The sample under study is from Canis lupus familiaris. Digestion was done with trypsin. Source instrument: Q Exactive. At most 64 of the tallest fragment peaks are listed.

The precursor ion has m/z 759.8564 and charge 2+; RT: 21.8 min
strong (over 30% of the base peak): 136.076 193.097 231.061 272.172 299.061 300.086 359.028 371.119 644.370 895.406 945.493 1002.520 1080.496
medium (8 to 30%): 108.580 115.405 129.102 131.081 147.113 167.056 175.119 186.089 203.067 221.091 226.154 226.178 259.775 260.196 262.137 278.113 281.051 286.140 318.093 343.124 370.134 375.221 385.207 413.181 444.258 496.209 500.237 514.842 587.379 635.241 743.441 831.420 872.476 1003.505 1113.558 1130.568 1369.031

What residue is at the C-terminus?
R, arginine.

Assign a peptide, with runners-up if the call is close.
DDSAQGSDVSLTAPR (0.99)

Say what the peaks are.
175.12	y1
272.17	y2
444.26	y4
644.37	y6
743.44	y7
945.49	y9
1002.52	y10
1130.57	y11
231.06	b2
318.09	b3
1113.56	y11-NH3
300.09	b3-H2O
371.12	b4-H2O
203.07	a2